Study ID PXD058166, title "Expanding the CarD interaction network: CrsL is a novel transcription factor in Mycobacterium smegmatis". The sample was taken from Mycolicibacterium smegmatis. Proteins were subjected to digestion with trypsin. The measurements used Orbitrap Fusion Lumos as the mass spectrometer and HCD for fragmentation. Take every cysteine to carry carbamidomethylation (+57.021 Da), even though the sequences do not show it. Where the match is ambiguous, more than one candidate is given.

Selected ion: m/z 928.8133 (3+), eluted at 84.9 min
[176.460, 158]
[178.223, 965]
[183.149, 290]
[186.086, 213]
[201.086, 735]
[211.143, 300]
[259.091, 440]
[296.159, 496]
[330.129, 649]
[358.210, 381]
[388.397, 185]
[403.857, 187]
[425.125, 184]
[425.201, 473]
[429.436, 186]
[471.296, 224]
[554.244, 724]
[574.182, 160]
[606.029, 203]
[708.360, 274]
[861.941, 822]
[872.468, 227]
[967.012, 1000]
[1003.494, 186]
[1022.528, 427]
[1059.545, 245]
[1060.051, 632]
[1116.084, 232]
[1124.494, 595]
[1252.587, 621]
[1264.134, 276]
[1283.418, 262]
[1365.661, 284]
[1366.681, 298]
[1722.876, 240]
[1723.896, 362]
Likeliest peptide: (-17.03)-QIAEELGQPLPLFIKWDDAEYGLR [0.90]
Mods: cyclisation to pyroglutamate on the N-terminus
Chemical formula: C130H194N30O38
Monoisotopic mass: 2783.4170 Da
Precursor error: +0.4 ppm
Intensity explained: 68%
Bonds covered: 10 of 23
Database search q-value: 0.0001
Taxon: Mycolicibacterium smegmatis
Residues the ladder does not order: Q1-A3, G7-Q8, P9-L10, P11-F13, W16-D18, A19-R24
Labelled peaks: y6 (708.360) | y9 +WDD (1124.494) | y10 +K (1252.587) | y11 +I (1365.661) | y14 +PLF (1722.876) | y14++ (861.941) | y16++ +PL (967.012) | y18++ +GQ (1059.545) | y19++ +L (1116.084) | b3 +(-17.03)-QIA (296.159) | b4 +E (425.201) | b5 +E (554.244) | y17-NH3++ (1022.528) | int PL-CO (183.149) | int GQ (186.086) | int AE (201.086) | int PL (211.143) | int EE (259.091) | int AEE (330.129) | int PLF (358.210) | int LPLF (471.296)